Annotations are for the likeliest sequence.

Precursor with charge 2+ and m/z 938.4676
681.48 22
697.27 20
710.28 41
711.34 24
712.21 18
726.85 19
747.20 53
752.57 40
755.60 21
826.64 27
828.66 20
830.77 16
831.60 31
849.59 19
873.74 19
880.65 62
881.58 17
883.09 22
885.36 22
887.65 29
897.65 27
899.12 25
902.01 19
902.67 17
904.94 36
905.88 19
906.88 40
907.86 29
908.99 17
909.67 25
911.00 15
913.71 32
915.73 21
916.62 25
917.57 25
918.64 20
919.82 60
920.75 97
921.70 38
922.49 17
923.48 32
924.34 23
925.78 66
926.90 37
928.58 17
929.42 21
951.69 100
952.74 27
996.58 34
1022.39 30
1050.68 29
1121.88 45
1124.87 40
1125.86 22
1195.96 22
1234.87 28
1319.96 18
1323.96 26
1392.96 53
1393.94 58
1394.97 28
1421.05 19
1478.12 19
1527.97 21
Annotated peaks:
m/z 681.48: y6
m/z 752.57: y7
m/z 755.60: b8
m/z 826.64: b9
m/z 880.65: y8
m/z 881.58: y8 isotope
m/z 925.78: b10
m/z 926.90: b10 isotope
m/z 951.69: y9
m/z 952.74: y9 isotope
m/z 1050.68: y10
m/z 1121.88: y11
m/z 1124.87: b12
m/z 1125.86: b12 isotope
m/z 1195.96: b13
m/z 1234.87: y12
m/z 1323.96: b14
m/z 1421.05: y14
m/z 1527.97: b16
Best match: AEVVGGEIAVAQAQGM[Oxidation]SSR, probability 0.99
Chemical formula: C76H130N24O29S | Monoisotopic mass: 1874.9156 Da | Precursor error: +2.7 ppm | Bonds covered: 10 of 18 | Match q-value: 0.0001 | Precursor neutral mass: 1874.921 Da | Residues the ladder does not order: A1-G5, G6-E7, G15-M16, S17-R19

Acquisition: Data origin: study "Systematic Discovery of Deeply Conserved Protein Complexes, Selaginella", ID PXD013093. Sample source (organism): Selaginella moellendorffii. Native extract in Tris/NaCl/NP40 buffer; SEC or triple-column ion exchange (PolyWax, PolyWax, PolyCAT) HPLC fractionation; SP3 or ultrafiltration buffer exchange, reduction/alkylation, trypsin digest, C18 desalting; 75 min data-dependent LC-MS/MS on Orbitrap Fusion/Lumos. Proteolytic enzyme: trypsin. Recorded on Orbitrap Fusion Lumos. Expect fragment mass errors of up to 0.5 m/z.